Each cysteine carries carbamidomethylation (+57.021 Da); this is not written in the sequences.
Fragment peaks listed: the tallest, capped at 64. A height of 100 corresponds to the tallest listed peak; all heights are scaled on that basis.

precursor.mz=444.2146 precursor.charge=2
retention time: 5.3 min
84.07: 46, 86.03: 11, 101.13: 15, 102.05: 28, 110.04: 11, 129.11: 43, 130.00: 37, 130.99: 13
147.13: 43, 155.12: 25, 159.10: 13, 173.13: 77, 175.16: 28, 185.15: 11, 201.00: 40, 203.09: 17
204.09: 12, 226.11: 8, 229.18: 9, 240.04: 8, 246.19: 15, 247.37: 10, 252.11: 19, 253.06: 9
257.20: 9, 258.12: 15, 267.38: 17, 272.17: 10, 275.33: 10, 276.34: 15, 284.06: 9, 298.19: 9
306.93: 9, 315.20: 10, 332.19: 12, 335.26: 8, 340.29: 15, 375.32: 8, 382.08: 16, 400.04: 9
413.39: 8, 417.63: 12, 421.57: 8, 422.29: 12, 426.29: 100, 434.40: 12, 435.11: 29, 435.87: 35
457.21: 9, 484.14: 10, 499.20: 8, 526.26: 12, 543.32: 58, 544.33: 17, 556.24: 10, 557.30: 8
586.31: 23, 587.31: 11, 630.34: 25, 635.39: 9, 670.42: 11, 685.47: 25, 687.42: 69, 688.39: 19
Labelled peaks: 129.11 y1-H2O+, 147.13 y1+, 173.13 a2+, 201.00 b2+, 240.04 b3-H2O+, 258.12 b3+, 272.17 y5++, 315.20 y3-NH3+, 332.19 y3+, 526.26 y5-NH3+, 543.32 y5+, 544.33 y5+ iso1, 556.24 b6+, 630.34 y6+, 687.42 y7+, 688.39 y7+ iso1
Putative peptide: AEGSPNQGK (0.99)
PTMs: none | Monoisotopic mass: 886.4145 Da | Precursor error: +0.2 ppm | Intensity explained: 37% | Bonds covered: 5 of 8 | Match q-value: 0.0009 | From protein: Ribosome-binding protein 1 (RRBP1, Q9P2E9) | Residues: 580-588 | Organism: Homo sapiens | Measured neutral mass: 886.415 Da

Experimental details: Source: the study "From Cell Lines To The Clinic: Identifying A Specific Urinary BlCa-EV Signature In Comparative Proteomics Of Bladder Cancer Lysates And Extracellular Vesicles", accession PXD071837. Taxonomy: Homo sapiens. For digestion, trypsin was used. Setup: Orbitrap Eclipse, HCD. Low-resolution MS/MS; allow 0.5 m/z on fragment masses.